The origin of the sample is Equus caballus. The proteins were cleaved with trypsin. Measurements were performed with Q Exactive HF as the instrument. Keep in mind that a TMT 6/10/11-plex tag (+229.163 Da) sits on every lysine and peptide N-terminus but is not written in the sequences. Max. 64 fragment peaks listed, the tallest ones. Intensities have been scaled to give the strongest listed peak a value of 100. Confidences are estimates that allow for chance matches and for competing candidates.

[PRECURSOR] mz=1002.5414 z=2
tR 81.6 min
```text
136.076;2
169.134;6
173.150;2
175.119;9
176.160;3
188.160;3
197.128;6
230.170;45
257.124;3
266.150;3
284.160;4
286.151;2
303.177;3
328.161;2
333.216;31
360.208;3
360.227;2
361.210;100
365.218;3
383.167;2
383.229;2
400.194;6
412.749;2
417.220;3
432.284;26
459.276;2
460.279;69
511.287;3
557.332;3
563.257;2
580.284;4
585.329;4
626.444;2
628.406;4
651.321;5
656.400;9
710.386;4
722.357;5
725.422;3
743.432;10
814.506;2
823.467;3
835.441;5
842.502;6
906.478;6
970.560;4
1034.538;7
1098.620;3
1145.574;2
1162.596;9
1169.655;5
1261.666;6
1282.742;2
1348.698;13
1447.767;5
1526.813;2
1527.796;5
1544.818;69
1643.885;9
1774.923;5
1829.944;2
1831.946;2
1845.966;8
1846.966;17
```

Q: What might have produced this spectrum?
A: MVPVSVQQALAAYNQR, near certain

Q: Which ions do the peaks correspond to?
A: b1+ at 361.21, y14+ at 1544.82, b2+ at 460.28, tag ion at 230.17, a1+ at 333.22, a2+ at 432.28, y12+ at 1348.70, b5+ at 743.43, y1+ at 175.12, b4+ at 656.40, y10+ at 1162.60, y15+ at 1643.89, y9+ at 1034.54, int. VP-CO at 169.13, y8+ at 906.48, y3-NH3+ at 400.19, b6+ at 842.50, y11+ at 1261.67, int. VP at 197.13, y7+ at 835.44, y6+ at 722.36, y5+ at 651.32, b9+ at 1169.66, y13+ at 1447.77, y14-NH3+ at 1527.80, b7+ at 970.56, a4+ at 628.41, y4+ at 580.28, int. PVS at 284.16, y3+ at 417.22, b5-H2O+ at 725.42, y2+ at 303.18, int. PVS-H2O at 266.15, int. QQ at 257.12, b3+ at 557.33, int. PVSVQ at 511.29, b8+ at 1098.62, y14-H2O+ at 1526.81, b10+ at 1282.74, y4-NH3+ at 563.26, y2-NH3+ at 286.15, int. QQA at 328.16, int. VPVS at 383.23, y10-NH3+ at 1145.57, imm. Y at 136.08, a6+ at 814.51

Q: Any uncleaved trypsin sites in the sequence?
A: None present.

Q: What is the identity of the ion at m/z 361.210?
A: The m/z 361.210 peak is b1+, meaning the first residue (M), charge 1+.

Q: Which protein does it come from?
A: Programmed cell death 6-interacting protein (PDCD6IP, A0A3Q2HWB5), residues 358 to 373.